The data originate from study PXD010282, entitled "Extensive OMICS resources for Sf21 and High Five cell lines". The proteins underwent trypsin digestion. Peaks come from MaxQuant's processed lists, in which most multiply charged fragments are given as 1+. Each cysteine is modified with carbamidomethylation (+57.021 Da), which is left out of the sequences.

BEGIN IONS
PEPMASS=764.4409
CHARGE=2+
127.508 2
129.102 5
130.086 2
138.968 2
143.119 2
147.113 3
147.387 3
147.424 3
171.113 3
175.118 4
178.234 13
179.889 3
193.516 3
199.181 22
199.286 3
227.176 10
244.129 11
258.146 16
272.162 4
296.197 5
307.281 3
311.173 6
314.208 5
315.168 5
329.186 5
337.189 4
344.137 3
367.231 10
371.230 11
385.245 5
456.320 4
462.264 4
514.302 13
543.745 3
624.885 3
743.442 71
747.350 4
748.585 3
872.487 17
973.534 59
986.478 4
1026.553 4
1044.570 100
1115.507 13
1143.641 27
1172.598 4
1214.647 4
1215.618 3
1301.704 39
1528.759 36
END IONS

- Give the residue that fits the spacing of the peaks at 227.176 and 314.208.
  They sit 87.032 apart, and that matches serine (S) (residue mass 87.032).

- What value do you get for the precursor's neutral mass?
  1526.867 Da, from (m/z − 1.00728) × 2.

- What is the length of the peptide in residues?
  The peptide has 15 residues.

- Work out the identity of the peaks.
  y1 at 175.118 | y4 at 462.264 | y7 at 743.442 | y8 at 872.487 | y9 at 973.534 | y10 at 1044.570 | y11 at 1143.641 | y13 at 1301.704 | b2 at 227.176 | b3 at 314.208 | b4 at 385.245 | y10-18 at 1026.553 | b3-18 at 296.197 | b4-18 at 367.231 | a2 at 199.181 | int(AV-28) at 143.119 | int(AV) at 171.113 | int(SAV) at 258.146 | int(LSA) at 272.162 | int(LSAV) at 371.230

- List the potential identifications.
  LLSAVATEPALSLSR, 99%

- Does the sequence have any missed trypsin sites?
  No site was missed.

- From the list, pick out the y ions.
  y1, y4, y7, y8, y9, y10, y11 and y13.

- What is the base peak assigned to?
  m/z: 1044.570 | Ion: y10 | Description: the last 10 residues (ATEPALSLSR), charge 1+

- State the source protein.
  GTPase-activating protein (LOC113492784, A0A7E5VDD8, Trichoplusia ni), residues 201 to 215.